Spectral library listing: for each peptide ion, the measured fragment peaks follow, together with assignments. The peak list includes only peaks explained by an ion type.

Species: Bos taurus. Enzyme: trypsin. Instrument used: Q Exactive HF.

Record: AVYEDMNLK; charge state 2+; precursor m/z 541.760
84.045 10 imm E-H2O
84.081 45 imm K-NH3
86.097 51 imm L/I
87.056 4 imm N
88.039 15 imm D
102.055 5 imm E
129.102 27 y1-H2O
130.085 8 y1-NH3
136.076 74 imm Y
143.118 100 a2
147.112 14 y1
171.113 33 b2
260.195 5 y2
265.119 13 internal-YE-CO
293.112 9 internal-YE
356.227 6 y3-H2O
361.117 5 internal-DMN
374.240 6 y3
408.137 4 internal-YED
456.711 6 y7²⁺
505.275 7 y4
620.306 25 y5
749.348 22 y6
912.413 29 y7
Certainty: 99%

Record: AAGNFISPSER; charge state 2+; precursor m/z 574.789
84.045 15 imm E-H2O
86.097 56 imm L/I
102.055 13 imm E
112.087 11 imm R-NH3
115.086 25 a2
120.080 24 imm F
143.081 28 b2
158.092 15 y1-NH3
175.119 100 y1
243.107 13 internal-AGN
287.135 28 y2-NH3
314.143 11 b4
461.212 9 b5
488.245 26 y4
688.360 64 y6
835.433 29 y7
Certainty: 99%